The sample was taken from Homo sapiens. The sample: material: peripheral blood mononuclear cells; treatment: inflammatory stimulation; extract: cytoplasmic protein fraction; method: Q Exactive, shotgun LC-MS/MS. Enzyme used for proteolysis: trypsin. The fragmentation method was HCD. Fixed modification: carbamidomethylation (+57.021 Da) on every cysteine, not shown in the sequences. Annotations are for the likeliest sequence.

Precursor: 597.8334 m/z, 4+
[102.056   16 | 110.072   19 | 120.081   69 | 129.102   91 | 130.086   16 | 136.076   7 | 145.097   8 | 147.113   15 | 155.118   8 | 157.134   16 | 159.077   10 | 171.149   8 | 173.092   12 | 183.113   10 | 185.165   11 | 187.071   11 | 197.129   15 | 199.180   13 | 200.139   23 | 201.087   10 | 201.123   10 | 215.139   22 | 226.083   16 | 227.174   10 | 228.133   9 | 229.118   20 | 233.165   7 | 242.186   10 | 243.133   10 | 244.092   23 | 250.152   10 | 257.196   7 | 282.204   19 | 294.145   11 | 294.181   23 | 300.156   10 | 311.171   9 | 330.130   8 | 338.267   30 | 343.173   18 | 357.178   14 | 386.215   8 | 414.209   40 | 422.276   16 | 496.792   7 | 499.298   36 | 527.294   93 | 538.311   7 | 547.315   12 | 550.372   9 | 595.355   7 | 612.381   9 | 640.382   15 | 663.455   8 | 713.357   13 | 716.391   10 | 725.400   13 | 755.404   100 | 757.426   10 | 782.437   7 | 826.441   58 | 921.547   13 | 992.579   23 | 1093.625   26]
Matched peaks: y1 +K (147.11); y2 +F (294.18); y3 +K (422.28); y4 +K (550.37); y5 +L (663.46); y7 +EE (921.55); y8 +A (992.58); y8^2+ (496.79); y9 +T (1093.63); y9^2+ (547.32); y12^2+ +ENL (725.40); b3 +ARD (343.17); b4 +A (414.21); b5 +I (527.29); b6 +L (640.38); b7 +D (755.40); b8 +A (826.44); y1-H2O (129.10); y1-NH3 (130.09); y9-H2O^2+ (538.31); y12-H2O^2+ (716.39); a4 (386.22); a5 (499.30); a6 (612.38); TA-CO internal (145.10); DA-CO internal (159.08); TA internal (173.09); DA internal (187.07); LT-H2O internal (197.13); IL-CO internal (199.18); NL-CO internal (200.14); AE internal (201.09); LD-CO internal (201.12); LT internal (215.14); EN-H2O internal (226.08); IL internal (227.17); NL internal (228.13); LD internal (229.12); LK internal (242.19); LE internal (243.13); EN internal (244.09); KK internal (257.20); DAI internal (300.16); AEE internal (330.13); LEN internal (357.18); imm(E) (102.06); imm(F) (120.08)
Best hit: ARDAILDALENLTAEELKKFK
Match confidence: high
Other contenders: none close
Modifications: none | Calculated monoisotopic mass: 2387.3060 Da | Precursor error: -0.6 ppm | Share of listed intensity explained: 84% | Backbone bonds with an ion: 15 of 20 | Source protein: Apoptosis-associated speck-like protein containing a CARD (PYCARD, Q9ULZ3) | Position in protein: 4-24 | Neutral mass: 2387.304 Da | Order not fixed by the main ion series: A1-D3, E10-L12